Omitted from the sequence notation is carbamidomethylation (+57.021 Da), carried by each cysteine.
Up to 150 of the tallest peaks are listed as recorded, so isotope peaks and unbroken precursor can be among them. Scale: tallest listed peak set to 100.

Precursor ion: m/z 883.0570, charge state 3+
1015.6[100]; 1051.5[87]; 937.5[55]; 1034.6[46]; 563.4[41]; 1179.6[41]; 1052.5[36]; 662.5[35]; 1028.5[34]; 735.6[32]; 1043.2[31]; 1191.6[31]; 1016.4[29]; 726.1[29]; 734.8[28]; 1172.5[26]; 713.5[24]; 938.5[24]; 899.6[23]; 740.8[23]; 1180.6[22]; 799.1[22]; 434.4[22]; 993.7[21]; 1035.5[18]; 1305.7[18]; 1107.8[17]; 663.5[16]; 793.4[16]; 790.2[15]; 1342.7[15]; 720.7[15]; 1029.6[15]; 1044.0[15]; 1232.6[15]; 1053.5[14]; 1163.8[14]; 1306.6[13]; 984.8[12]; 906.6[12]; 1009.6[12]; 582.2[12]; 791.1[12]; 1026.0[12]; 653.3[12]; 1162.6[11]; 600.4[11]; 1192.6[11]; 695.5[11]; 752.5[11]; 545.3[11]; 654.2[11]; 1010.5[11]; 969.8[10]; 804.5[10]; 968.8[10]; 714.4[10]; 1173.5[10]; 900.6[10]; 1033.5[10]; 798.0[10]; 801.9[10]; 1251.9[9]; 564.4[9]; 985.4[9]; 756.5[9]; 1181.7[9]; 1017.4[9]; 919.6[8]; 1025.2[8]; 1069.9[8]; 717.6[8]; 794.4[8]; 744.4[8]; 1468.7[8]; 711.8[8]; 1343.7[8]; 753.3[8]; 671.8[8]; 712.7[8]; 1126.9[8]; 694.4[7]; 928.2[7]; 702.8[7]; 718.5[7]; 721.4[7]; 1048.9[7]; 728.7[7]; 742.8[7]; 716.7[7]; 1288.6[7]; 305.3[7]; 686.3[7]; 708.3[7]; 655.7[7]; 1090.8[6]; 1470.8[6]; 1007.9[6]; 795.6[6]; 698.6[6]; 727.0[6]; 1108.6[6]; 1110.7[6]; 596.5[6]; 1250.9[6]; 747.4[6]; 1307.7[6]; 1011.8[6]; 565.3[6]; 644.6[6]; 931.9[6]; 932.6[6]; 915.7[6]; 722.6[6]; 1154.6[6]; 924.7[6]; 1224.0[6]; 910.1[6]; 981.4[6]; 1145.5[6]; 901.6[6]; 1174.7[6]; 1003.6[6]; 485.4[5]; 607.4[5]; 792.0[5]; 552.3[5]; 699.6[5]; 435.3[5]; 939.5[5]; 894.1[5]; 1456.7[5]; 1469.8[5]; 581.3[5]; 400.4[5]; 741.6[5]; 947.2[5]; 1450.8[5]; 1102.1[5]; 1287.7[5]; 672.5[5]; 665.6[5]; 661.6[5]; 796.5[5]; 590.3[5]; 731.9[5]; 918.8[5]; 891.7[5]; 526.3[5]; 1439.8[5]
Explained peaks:
* 305.3 = y3+
* 434.4 = y4+
* 563.4 = y5+
* 662.5 = y6+
* 793.4 = y7+
* 937.5 = y9+
* 1051.5 = y10+
* 1179.6 = y11+
* 1342.7 = y12+
* 1456.7 = y13+
* 932.6 = y16++
* 485.4 = b4+
* 600.4 = b5+
* 713.5 = b6+
* 899.6 = b8+
* 1028.5 = b9+
* 1191.6 = b10+
* 1305.7 = b11+
* 653.3 = b11++
* 1468.7 = b12+
* 734.8 = b12++
* 799.1 = b13++
* 993.7 = b17++
* 1043.2 = b18++
* 1107.8 = b19++
* 1033.5 = y10-H2O+
* 1015.6 = y18-H2O++
* 695.5 = b6-H2O+
* 1287.7 = b11-H2O+
* 726.1 = b12-H2O++
* 984.8 = b17-H2O++
* 756.5 = a7+
* 435.3 = y4+ M+1
* 564.4 = y5+ M+1
* 663.5 = y6+ M+1
* 714.4 = b6+ M+1
* 794.4 = y7+ M+1
* 900.6 = b8+ M+1
* 938.5 = y9+ M+1
* 1029.6 = b9+ M+1
* 1052.5 = y10+ M+1
* 1180.6 = y11+ M+1
* 1192.6 = b10+ M+1
* 1306.6 = b11+ M+1
* 1343.7 = y12+ M+1
* 1469.8 = b12+ M+1
Peptide candidates:
  EARQDIADEYNYQNSGMVEEGTK, probability 99%
Mods: none
Formula: C109H167N31O44S
Monoisotopic mass: 2646.1504 Da
Precursor error: -0.5 ppm
Bond coverage: 16 of 22
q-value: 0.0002
Measured neutral mass: 2646.149 Da
Residues whose order the peaks leave open: E1-Q4, S15-G16, G21-K23

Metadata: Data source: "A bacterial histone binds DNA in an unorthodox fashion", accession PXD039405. Sample conditions: organism: Bdellovibrio bacteriovorus; material: cells; extract: sucrose gradient top fraction (soluble cytosolic proteins); method: LTQ Orbitrap Velos, CID, 120 min stepped gradient. Digestion of the proteins employed trypsin. Fragmentation | CID. Expect fragment mass errors of up to 0.5 m/z.